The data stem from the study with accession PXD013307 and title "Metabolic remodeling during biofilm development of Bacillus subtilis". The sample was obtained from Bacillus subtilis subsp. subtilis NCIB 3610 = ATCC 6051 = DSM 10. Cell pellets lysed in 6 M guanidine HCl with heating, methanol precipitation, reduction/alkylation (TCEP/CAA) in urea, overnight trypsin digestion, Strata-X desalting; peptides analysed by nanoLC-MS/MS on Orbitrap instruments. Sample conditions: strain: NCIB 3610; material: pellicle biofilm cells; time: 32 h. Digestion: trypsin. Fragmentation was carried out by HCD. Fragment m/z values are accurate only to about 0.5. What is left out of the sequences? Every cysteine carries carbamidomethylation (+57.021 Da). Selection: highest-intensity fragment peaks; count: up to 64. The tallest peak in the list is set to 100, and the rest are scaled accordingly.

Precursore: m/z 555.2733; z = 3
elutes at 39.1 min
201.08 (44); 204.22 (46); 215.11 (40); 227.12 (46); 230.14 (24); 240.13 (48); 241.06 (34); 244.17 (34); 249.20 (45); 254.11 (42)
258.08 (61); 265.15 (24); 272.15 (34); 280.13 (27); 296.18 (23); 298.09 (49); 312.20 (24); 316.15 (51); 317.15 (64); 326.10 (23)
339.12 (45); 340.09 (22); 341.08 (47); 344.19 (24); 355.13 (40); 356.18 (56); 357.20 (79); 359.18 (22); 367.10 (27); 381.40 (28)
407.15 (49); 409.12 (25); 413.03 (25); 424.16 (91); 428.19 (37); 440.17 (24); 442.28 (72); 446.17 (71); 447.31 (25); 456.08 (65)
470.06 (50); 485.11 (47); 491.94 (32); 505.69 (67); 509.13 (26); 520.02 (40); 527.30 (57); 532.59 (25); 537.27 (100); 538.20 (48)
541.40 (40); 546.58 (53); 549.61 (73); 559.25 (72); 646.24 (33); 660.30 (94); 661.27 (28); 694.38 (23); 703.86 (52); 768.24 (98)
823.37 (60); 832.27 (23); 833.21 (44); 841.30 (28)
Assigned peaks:
ion	m/z
y3 +LGK	317.15
y4 +E	446.17
y5 +I	559.25
y5²⁺	280.13
y6 +T	660.30
y7 +Y	823.37
y9²⁺ +EE	541.40
y12²⁺ +VPE	703.86
y13²⁺ +E	768.24
b2 +QE	258.08
b7	841.30
y4 M+1	447.31
y6 M+1	661.27
Interpretation: QEVPEEEYTIELGK (prob. 0.99)
Modified residues: none | Calculated mass: 1662.7988 Da | Mass error: -0.5 ppm | Intensity explained: 25% | Source protein: Pyruvate dehydrogenase E1 component subunit beta (pdhB, P21882) | Location: 182-195 | Protein's organism: Bacillus subtilis | Precursor neutral mass: 1662.798 Da